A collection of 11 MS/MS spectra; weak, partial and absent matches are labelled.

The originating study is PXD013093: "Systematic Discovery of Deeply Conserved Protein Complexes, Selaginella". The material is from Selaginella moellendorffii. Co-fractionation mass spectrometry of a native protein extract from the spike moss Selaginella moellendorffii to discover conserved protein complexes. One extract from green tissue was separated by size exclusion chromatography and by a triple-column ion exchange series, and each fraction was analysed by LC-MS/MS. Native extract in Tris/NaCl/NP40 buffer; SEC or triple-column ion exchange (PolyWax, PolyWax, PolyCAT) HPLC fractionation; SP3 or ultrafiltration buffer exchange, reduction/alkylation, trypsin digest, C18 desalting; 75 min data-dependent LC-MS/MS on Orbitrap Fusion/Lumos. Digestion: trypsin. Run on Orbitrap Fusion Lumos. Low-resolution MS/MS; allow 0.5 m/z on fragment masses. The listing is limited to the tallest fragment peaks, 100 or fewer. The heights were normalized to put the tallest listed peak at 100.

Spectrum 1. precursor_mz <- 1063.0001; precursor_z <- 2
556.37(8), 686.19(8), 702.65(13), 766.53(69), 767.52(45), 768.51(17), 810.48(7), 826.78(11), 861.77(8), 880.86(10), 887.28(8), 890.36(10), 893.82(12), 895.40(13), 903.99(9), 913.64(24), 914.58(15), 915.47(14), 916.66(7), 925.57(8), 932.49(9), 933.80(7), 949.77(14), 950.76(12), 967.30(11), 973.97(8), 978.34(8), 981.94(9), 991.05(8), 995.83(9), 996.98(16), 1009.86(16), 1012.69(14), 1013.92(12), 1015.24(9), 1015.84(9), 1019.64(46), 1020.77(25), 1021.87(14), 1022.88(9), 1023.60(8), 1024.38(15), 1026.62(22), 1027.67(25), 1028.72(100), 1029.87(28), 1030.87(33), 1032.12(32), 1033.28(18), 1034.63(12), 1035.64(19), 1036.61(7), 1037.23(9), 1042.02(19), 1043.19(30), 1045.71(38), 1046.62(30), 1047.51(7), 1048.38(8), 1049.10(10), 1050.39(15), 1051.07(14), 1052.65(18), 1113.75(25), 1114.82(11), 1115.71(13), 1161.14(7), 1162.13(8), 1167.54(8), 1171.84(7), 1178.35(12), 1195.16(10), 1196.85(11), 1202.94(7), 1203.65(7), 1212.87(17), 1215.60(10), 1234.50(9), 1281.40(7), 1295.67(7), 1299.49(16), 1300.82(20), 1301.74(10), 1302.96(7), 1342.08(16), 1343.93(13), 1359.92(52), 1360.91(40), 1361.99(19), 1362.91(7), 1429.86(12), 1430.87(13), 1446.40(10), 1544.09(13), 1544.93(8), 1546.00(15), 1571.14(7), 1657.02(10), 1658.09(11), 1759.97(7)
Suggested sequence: NLIQIDEGESLM[+15.9949]PIM[+31.9898]DMK (prob. 0.45); or NLIQIDEGESLM[+15.9949]PIMDM[+31.9898]K (prob. 0.35)
Assigned peaks (top candidate):
556.37 y4
766.53 y6
826.78 b7
913.64 y7
914.58 y7 iso1
949.77 y16++
1012.69 b9
1026.62 y8
1113.75 y9
1114.82 y9 iso1
1212.87 b11
1359.92 b12
1360.91 b12 iso1
1657.02 y14
1658.09 y14 iso1

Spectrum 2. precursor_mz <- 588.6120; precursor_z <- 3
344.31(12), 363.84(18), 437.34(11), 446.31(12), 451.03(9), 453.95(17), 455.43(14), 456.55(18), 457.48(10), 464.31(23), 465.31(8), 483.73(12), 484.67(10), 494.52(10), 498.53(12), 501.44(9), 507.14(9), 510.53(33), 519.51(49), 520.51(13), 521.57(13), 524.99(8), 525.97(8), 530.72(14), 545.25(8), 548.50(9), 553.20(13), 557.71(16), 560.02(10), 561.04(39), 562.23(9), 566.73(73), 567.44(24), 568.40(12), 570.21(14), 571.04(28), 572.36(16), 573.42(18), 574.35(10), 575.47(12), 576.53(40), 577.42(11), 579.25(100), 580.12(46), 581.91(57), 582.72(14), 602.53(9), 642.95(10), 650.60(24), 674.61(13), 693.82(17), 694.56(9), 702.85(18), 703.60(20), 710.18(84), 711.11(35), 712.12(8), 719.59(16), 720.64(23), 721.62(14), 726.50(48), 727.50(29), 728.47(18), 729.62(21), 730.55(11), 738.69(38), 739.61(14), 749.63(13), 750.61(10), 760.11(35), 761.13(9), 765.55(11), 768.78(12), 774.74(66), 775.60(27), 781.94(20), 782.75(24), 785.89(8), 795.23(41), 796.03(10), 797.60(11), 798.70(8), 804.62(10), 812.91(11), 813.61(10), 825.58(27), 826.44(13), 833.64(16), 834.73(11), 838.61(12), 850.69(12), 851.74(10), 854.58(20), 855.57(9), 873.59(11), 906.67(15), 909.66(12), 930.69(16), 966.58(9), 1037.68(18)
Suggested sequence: SSLAGDHVAAGAFDSAMR picked at isotope +1 (prob. 0.99)
Assigned peaks:
455.43 b10++
464.31 y4
465.31 y4 iso1
510.53 b12-H2O++
519.51 b12++
548.50 y11++
579.25 y5
580.12 y5 iso1
650.60 b14++
674.61 y13++
702.85 y14++
726.50 y6
727.50 y6 iso1
729.62 b16++ or y15-H2O++
738.69 y15++
795.23 y16++ or b17++
838.61 y17++ or b9
854.58 y8
855.57 y8 iso1
966.58 b11
1037.68 b12

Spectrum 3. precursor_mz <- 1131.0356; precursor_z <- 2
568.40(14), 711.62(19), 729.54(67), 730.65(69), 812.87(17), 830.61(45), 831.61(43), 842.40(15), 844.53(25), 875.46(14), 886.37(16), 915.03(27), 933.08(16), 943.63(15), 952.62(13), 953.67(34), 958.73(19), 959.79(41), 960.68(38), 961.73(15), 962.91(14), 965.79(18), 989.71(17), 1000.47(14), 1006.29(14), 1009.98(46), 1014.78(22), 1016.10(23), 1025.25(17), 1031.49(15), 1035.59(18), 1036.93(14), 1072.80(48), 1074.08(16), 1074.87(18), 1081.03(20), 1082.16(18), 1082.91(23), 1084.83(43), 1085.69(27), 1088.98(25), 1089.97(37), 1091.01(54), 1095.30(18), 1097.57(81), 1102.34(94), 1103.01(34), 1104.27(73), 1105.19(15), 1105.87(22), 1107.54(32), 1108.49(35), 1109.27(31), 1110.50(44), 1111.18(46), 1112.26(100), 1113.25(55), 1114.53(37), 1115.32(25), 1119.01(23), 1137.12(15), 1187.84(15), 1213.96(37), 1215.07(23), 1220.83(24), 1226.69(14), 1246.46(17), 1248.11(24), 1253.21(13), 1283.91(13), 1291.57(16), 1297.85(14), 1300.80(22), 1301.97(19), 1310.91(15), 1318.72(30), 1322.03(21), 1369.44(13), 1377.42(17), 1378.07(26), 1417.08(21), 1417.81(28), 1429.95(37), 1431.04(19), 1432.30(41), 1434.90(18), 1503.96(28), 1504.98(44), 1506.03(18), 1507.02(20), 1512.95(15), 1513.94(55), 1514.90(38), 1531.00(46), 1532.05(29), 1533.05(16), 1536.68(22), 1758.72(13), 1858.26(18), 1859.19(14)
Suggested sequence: LEDGGGNLSSQELETPETPTGK picked at isotope +2 (prob. 0.45)
Assigned peaks:
711.62 y7-H2O
729.54 y7
830.61 y8
959.79 y9
1072.80 y10
1187.84 b12
1283.91 b13-NH3
1300.80 b13
1301.97 b13 iso1
1417.08 y13
1429.95 b14
1431.04 b14 iso1
1503.96 y14
1512.95 b15-H2O
1531.00 b15
1532.05 b15 iso1
1858.26 b18
1859.19 b18 iso1

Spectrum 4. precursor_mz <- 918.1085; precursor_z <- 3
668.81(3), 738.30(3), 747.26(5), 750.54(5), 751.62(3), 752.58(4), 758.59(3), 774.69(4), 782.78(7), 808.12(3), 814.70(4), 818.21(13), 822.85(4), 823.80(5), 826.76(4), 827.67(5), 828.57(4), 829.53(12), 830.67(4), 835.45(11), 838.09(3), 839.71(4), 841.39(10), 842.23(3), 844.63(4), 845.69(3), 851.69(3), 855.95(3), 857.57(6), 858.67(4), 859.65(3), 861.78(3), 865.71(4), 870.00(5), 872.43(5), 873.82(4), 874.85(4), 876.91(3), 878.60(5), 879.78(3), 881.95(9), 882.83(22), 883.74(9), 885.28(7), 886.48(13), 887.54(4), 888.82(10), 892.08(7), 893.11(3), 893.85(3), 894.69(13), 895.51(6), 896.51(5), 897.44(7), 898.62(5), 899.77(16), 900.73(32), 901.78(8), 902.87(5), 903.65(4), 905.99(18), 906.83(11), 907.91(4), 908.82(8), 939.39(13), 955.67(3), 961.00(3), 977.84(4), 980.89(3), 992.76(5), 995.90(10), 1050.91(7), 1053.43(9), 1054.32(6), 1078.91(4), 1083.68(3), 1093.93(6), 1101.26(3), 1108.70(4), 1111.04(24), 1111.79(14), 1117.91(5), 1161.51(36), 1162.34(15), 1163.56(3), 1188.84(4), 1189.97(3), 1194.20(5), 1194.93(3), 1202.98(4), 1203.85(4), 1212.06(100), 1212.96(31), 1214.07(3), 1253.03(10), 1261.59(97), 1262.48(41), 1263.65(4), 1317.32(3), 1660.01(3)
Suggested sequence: TEVTTDDLLEAAQN[+0.9840]EEGGQPDLHIR (prob. 0.70); or TEVTTDDLLEAAQ[+0.9840]NEEGGQPDLHIR (prob. 0.15)
Assigned peaks (top candidate):
750.54 y6
751.62 y6 iso1
818.21 y15++
841.39 y23+++
882.83 y16++
900.73 b17-H2O++
939.39 y17++
995.90 y18++
1053.43 y19++
1111.04 y20++
1161.51 y21++
1212.06 y22++
1261.59 y23++

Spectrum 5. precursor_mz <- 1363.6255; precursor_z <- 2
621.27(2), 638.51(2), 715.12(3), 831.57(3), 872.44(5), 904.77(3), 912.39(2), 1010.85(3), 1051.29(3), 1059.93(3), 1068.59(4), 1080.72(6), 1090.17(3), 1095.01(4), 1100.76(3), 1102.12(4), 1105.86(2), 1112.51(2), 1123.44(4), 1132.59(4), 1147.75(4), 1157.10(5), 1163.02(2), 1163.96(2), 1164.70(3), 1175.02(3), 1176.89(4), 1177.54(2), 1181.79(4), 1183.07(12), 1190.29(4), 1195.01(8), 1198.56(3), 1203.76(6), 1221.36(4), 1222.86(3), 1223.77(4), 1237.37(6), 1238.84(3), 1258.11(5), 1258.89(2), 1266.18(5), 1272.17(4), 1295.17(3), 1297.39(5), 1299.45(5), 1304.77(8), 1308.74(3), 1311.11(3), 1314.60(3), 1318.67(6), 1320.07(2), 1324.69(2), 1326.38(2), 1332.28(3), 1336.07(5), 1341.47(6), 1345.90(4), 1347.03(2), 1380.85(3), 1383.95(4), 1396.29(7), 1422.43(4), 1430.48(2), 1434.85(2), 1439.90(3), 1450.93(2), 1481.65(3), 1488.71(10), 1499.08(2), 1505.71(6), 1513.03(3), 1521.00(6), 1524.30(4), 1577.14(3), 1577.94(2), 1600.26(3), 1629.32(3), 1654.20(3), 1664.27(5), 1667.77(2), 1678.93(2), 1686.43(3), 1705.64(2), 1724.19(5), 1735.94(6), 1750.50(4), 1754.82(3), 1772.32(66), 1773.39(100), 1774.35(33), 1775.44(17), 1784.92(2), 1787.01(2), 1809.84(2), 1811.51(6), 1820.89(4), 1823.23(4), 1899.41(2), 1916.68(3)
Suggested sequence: not identified

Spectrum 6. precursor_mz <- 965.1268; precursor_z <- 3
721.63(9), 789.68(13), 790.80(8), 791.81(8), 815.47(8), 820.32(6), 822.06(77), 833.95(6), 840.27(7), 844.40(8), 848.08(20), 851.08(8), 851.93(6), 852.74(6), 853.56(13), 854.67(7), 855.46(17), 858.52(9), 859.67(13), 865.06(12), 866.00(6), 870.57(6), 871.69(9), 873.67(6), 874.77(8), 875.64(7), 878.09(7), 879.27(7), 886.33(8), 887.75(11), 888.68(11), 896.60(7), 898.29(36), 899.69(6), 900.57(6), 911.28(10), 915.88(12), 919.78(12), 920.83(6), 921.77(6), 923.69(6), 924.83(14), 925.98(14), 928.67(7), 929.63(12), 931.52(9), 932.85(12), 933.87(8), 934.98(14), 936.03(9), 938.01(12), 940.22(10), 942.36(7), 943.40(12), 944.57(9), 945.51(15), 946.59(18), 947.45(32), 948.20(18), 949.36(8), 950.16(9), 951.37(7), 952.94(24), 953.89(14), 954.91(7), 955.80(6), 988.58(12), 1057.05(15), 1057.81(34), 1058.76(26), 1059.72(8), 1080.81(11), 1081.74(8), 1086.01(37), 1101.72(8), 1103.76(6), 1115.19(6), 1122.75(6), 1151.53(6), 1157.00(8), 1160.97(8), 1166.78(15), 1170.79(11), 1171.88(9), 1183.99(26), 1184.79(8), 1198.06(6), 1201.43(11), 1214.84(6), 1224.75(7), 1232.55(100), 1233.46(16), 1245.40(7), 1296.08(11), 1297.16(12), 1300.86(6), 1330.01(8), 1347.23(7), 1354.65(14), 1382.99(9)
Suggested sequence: WDEPPVGPFGTAEKPAIIESW[+3.9949]YDER (prob. 0.80)
Assigned peaks:
822.06 y22+++
934.98 y16++
988.58 y7
1057.05 y18++
1086.01 y19++
1232.55 y22++

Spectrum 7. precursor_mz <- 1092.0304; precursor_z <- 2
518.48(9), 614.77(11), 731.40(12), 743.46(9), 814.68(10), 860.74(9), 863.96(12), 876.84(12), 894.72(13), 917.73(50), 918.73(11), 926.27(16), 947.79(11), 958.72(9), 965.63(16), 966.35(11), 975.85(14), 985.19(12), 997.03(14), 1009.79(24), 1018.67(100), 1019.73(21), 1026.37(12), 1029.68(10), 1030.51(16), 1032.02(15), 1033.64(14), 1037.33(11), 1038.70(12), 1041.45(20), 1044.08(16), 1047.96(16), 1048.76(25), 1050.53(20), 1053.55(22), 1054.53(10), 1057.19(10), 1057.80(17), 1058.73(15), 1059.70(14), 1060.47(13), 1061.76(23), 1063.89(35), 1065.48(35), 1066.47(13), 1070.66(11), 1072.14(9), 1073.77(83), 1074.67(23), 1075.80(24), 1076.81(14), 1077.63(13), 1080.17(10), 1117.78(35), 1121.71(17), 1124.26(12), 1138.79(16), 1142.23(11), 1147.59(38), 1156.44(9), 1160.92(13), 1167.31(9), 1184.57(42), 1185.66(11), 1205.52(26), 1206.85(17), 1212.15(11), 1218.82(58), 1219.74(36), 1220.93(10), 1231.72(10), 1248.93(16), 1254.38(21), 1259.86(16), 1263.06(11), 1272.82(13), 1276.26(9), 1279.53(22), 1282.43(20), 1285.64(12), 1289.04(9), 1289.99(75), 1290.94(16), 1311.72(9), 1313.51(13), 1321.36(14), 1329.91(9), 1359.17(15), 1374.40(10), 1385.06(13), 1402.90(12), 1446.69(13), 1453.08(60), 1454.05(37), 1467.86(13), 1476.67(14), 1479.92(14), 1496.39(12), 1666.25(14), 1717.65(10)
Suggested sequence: VDTNSN[+0.9840]VYATVTGNEVSQGVK (prob. 0.45); or VDTN[+0.9840]SNVYATVTGNEVSQGVK (prob. 0.35)
Assigned peaks (top candidate):
518.48 y5
731.40 b7
860.74 y8
894.72 b8
917.73 y9
918.73 y9 iso1
965.63 b9
985.19 y19++
1018.67 y10
1019.73 y10 iso1
1117.78 y11
1147.59 b11-H2O
1218.82 y12
1219.74 y12 iso1
1289.99 y13
1290.94 y13 iso1
1453.08 y14
1454.05 y14 iso1

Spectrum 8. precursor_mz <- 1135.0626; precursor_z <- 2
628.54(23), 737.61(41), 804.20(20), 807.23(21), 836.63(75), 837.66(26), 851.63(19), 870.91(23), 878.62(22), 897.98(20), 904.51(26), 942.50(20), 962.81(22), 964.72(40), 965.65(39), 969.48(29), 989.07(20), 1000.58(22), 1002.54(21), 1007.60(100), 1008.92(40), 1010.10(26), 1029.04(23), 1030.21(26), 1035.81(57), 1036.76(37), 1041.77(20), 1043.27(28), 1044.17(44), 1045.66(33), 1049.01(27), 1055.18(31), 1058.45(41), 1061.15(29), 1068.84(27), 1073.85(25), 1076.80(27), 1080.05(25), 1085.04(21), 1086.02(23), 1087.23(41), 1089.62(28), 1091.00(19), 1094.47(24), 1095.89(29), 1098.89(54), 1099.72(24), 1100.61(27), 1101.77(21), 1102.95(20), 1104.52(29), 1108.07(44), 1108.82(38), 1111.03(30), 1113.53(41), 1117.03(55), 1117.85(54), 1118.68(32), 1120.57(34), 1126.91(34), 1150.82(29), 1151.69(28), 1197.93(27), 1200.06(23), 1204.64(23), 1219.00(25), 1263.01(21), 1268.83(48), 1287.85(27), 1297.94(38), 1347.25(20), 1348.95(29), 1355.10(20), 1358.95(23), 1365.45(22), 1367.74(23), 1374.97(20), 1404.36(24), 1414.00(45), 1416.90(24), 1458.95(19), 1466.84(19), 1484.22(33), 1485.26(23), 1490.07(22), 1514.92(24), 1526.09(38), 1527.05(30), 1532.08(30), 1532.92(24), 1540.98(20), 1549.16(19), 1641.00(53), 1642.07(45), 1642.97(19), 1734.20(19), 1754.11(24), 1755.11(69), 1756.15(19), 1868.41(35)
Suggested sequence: SSNILLDNNFDAQVSDFGLAK picked at isotope +1 (prob. 0.99)
Assigned peaks:
628.54 b6
737.61 y7
836.63 y8
837.66 y8 iso1
964.72 y9
1035.81 y10
1036.76 y10 iso1
1150.82 y11
1287.85 b12-NH3
1297.94 y12
1514.92 b14-NH3
1526.09 y14
1527.05 y14 iso1
1532.08 b14
1532.92 b14 iso1
1641.00 y15
1642.07 y15 iso1
1754.11 y16

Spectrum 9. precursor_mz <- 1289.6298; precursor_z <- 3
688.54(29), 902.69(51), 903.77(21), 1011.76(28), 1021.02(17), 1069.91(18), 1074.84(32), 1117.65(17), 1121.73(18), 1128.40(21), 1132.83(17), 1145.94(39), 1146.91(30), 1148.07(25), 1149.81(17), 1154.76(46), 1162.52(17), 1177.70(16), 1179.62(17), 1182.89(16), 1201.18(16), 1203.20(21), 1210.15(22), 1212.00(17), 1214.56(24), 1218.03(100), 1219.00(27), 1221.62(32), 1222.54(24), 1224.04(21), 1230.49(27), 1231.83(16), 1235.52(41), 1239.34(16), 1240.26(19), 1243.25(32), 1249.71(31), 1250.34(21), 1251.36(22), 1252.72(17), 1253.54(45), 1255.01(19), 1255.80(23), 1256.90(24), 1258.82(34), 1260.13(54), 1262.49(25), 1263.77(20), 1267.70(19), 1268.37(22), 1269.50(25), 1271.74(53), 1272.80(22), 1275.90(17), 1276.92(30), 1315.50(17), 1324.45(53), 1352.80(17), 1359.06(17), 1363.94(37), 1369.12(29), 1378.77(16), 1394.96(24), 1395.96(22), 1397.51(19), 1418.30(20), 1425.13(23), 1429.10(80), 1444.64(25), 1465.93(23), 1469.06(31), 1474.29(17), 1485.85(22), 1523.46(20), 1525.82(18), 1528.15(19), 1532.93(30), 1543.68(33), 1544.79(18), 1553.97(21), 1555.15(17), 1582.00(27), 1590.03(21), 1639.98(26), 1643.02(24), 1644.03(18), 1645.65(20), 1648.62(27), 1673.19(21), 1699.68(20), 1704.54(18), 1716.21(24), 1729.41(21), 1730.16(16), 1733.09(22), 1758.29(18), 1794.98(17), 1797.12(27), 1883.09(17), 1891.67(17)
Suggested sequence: IGQVALGGSGGNPFLGQQLSQQ[+0.9840]SDYSMATADVVDAEVR (prob. 0.20); or IGQVALGGSGGNPFLGQQLSQ[+0.9840]QSDYSMATADVVDAEVR (prob. 0.15); or IGQVALGGSGGNPFLGQQLSQQSDYSMATADVVDAEVR picked at isotope +1 (prob. 0.15); or IGQVALGGSGGNPFLGQQ[+0.9840]LSQQSDYSMATADVVDAEVR (prob. 0.05)
Assigned peaks (top candidate):
688.54 y6
902.69 y8
903.77 y8 iso1
1011.76 b12
1074.84 y10
1145.94 y11
1146.91 y11 iso1
1162.52 b24-H2O++
1221.62 y22++
1250.34 y23++
1258.82 y12-H2O
1276.92 y12
1363.94 y13
1397.51 b28++
1429.10 y26++
1553.97 b17
1555.15 b17 iso1
1639.98 b33++
1733.09 b35++

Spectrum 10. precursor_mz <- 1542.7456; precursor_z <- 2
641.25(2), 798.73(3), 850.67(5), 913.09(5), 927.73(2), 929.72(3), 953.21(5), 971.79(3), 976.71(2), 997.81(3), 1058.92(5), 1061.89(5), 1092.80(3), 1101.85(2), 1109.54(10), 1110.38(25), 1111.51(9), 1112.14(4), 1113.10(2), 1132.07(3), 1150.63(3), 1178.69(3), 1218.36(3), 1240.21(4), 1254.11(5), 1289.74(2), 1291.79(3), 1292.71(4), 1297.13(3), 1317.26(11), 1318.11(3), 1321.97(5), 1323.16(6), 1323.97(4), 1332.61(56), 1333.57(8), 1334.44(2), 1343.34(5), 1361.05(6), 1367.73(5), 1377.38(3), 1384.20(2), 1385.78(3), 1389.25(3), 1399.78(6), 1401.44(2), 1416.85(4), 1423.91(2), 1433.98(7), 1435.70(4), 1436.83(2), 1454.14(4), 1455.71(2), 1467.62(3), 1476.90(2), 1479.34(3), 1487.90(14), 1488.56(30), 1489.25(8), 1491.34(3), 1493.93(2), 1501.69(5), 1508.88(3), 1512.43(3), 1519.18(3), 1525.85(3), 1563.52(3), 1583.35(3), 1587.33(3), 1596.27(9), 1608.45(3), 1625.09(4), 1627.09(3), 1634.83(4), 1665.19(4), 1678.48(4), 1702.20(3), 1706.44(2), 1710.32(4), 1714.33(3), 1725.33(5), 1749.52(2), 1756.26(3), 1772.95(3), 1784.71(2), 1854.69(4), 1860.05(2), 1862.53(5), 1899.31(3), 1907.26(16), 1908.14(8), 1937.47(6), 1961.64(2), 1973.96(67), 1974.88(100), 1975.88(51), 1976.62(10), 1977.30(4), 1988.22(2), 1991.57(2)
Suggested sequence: GYSLPPNEVGYPGGIFNPLNFPANEEYK picked at isotope +1 (prob. 0.30)
Assigned peaks:
1332.61 y24++
1435.70 y12
1436.83 y12 iso1
1501.69 b15
1860.05 b18
1907.26 y17
1908.14 y17 iso1

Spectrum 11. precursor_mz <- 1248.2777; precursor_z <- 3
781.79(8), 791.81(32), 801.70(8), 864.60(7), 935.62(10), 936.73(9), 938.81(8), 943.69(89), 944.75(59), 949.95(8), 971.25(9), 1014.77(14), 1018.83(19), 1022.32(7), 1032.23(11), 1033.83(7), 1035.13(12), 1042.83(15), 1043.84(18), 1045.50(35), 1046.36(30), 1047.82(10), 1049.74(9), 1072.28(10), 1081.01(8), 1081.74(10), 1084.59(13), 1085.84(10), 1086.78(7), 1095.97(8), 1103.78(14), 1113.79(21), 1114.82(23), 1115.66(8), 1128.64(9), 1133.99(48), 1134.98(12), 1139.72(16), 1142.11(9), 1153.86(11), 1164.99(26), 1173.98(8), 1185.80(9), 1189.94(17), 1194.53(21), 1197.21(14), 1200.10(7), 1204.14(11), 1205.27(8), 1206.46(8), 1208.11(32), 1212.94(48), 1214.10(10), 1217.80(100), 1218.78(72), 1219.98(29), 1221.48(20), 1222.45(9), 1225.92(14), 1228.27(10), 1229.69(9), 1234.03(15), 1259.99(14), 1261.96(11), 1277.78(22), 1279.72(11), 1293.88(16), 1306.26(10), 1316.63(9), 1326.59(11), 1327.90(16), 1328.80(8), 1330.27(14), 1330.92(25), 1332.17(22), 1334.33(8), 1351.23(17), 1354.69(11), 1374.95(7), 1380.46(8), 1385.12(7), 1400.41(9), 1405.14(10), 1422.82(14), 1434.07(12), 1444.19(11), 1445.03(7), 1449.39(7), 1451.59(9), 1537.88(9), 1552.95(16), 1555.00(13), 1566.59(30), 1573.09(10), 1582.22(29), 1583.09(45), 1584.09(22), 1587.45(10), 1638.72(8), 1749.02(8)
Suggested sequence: ELPESGNEEVQ[+0.9840]DPQPVLEAVPELEAVPEAAEEAVK (prob. 0.15); or ELPESGNEEVQDPQPVLEAVPELEAVPEAAEEAVK picked at isotope +1 (prob. 0.10)
Assigned peaks (top candidate):
791.81 y15++
943.69 y9
944.75 y9 iso1
1032.23 b19++
1042.83 y10
1081.74 b20++
1084.59 b10
1095.97 y21++
1113.79 y11
1208.11 y23++
1330.27 y25++
1351.23 b25++
1449.39 b27++